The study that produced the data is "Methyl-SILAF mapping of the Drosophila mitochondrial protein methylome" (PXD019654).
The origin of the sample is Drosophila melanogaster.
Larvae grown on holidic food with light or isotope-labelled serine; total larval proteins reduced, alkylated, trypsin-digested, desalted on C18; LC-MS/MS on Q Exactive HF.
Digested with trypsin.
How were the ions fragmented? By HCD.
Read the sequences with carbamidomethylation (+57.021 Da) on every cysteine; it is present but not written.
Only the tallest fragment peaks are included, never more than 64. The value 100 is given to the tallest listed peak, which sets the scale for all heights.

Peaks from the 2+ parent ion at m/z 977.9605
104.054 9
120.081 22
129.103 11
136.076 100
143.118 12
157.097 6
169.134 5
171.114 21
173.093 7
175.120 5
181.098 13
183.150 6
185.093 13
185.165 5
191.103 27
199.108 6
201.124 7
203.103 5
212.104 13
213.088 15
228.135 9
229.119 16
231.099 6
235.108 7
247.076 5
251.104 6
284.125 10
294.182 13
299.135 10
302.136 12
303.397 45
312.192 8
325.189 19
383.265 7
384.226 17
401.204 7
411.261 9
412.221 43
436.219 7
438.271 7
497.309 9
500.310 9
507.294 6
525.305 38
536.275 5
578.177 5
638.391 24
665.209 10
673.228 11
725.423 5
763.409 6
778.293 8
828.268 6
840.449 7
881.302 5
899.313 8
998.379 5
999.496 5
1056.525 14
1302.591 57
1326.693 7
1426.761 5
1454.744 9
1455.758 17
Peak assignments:
ion	m/z
imm. M	104.054
imm. Y	136.076
internal AV-CO	143.118
a2+	157.097
internal AV	171.114
y2-H2O+	173.093
b2+	185.093
y2+	191.103
internal LS	201.124
internal ET-CO	203.103
internal PN	212.104
internal ET-H2O	213.088
internal NI	228.135
internal VE	229.119
internal ET	231.099
internal YA	235.108
internal DM	247.076
b3+	299.135
y3-H2O+	302.136
internal PNI	325.189
a4+	384.226
y4-H2O+	401.204
b4+	412.221
internal PNII	438.271
a5+	497.309
b5-H2O+	507.294
b5+	525.305
b6+	638.391
b7+	725.423
b8+	840.449
b10+	1056.525
b12+	1302.591
Leading candidate: SPNIILSDTDMDYAVETA
Est. probability: 0.99
Mods: none; Chemical formula: C83H131N19O33S; Precursor error: +9.6 ppm; Share of listed intensity explained: 65%; Cleavages seen: 10 of 17; Stretches of unproven order: S1-P2, T9-D10, M11-D12, Y13-E16, T17-A18